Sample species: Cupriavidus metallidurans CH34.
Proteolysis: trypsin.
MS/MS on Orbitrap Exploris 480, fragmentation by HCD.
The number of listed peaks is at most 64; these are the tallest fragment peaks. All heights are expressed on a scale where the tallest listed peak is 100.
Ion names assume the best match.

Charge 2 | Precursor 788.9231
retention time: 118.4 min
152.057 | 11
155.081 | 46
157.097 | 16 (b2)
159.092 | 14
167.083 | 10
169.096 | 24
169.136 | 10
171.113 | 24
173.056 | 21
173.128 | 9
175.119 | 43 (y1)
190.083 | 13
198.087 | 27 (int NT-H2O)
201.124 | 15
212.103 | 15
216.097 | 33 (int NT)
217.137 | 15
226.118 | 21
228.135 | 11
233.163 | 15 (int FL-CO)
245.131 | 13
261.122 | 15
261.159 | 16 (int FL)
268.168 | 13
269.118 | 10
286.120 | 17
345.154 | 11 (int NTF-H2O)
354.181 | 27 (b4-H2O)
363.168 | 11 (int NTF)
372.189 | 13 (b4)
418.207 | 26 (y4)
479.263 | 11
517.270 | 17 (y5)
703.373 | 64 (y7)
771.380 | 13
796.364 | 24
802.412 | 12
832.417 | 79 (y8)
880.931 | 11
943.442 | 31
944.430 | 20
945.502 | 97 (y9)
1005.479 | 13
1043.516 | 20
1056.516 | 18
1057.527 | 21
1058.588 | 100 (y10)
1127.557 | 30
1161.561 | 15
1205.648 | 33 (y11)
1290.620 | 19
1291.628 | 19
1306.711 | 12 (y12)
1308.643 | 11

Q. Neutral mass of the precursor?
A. Neutral mass = 2 × (m/z − 1.00728) = 1575.832 Da.

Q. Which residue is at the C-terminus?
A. Residue: arginine (R).

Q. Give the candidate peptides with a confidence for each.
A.
- GVNTFLLESVVGGER | 0.99

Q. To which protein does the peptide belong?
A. Anthranilate synthase component 1 (trpE, Q1LIH6), residues 44 to 58.